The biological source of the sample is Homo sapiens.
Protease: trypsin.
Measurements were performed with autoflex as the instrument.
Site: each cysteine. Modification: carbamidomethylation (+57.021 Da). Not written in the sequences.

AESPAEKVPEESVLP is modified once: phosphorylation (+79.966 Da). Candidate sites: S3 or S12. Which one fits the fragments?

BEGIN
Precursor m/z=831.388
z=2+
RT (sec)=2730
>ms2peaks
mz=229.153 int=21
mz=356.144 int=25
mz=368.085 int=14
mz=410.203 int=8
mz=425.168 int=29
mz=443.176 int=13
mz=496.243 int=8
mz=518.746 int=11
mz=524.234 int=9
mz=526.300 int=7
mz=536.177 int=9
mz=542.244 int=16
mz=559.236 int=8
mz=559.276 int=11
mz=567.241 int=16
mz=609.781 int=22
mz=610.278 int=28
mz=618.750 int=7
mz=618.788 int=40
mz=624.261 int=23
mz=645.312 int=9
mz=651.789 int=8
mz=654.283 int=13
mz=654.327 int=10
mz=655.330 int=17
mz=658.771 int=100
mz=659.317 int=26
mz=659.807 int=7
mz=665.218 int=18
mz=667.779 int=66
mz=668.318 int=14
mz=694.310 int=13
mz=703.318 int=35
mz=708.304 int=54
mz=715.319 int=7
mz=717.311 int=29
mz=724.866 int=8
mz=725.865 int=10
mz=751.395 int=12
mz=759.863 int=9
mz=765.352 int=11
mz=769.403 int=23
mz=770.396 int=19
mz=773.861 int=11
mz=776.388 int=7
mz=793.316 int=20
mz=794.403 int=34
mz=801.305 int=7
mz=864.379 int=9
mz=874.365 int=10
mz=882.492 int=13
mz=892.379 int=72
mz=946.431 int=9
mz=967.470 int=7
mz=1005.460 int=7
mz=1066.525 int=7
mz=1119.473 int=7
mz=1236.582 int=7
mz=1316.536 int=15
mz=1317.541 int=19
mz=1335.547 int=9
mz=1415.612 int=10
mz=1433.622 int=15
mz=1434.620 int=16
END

It is S3, and not S12, that fits y7 at 770.396, b7 at 793.316 and b8 at 892.379. With the modification at S3, the peptide reads AES(ph)PAEKVPEESVLP.

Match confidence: high
Peak annotations:
- 229.153: y2 +LP
- 770.396: y7
- 368.085: b3 +AES(ph)
- 536.177: b5 +PA
- 665.218: b6 +E
- 793.316: b7 +K
- 892.379: b8 +V
- 624.261: b11 2+ +PEE
- 667.779: b12 2+ +S
- 1433.622: b13 +V
- 717.311: b13 2+
- 773.861: b14 2+ +L
- 655.330: y6-H2O
- 567.241: b6-H3PO4
- 794.403: b8-H3PO4
- 874.365: b8-H2O
- 1236.582: b12-H3PO4
- 1316.536: b12-H2O
- 1317.541: b12-NH3
- 618.788: b12-H3PO4 2+
- 658.771: b12-H2O 2+
- 1415.612: b13-H2O
- 668.318: b13-H3PO4 2+
- 708.304: b13-H2O 2+
- 724.866: b14-H3PO4 2+
- 765.352: b14-NH3 2+
- 356.144: internal PEE
- 443.176: internal PEES
- 542.244: internal PEESV
- 1434.620: b13 isotope